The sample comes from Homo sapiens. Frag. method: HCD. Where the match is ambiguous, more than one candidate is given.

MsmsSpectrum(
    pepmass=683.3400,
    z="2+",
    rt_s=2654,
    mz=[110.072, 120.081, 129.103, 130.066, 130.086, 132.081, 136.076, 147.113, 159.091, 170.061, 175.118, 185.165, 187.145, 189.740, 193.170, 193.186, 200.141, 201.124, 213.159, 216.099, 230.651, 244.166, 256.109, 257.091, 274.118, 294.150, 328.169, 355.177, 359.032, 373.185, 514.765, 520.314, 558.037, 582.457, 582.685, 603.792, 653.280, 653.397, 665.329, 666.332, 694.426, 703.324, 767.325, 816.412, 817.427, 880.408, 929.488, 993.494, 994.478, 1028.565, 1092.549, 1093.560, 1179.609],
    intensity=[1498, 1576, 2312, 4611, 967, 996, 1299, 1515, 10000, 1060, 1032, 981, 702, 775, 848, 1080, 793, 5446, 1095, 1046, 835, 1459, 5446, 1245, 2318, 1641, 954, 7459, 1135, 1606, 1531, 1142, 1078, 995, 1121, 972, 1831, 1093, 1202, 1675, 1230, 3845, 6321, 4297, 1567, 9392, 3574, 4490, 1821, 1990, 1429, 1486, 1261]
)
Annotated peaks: 147.113 y1 +K; 294.150 y2 +M[Oxidation]; 653.280 y5 +TEE; 767.325 y6 +N; 880.408 y7 +L; 993.494 y8 +L; 274.118 b2 +WS; 373.185 b3 +V; 129.103 y1-H2O; 130.086 y1-NH3; 703.324 y6-CH4SO; 816.412 y7-CH4SO; 929.488 y8-CH4SO; 1028.565 y9-CH4SO; 256.109 b2-H2O; 355.177 b3-H2O; 185.165 int VL-CO; 213.159 int VL; 216.099 int NT; 159.091 immonium W
Matches:
1) WSVLLNTEEM[Oxidation]K - 0.99
Molecular formula: C60H96N14O20S
Calculated mass: 1364.6646 Da
Precursor error: +0.6 ppm
Share of listed intensity explained: 61%
Precursor neutral mass: 1364.665 Da
Order not shown by the fragments: W1-S2, T7-E9